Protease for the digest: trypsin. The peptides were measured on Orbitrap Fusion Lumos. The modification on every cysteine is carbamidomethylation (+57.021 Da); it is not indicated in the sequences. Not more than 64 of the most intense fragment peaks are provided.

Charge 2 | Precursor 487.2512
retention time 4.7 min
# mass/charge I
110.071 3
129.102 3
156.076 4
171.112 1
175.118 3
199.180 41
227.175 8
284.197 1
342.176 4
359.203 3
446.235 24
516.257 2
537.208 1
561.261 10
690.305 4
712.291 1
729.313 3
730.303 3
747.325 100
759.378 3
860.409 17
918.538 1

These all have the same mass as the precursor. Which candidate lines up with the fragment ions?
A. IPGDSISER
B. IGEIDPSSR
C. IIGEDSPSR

Answer C: IIGEDSPSR.

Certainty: 99%
Peaks accounted for:
171.11  int IG
175.12  y1
199.18  a2
227.18  b2
284.20  b3
342.18  y3-NH3
359.20  y3
446.24  y4
561.26  y5
690.31  y6
729.31  y7-H2O
730.30  y7-NH3
747.33  y7
860.41  y8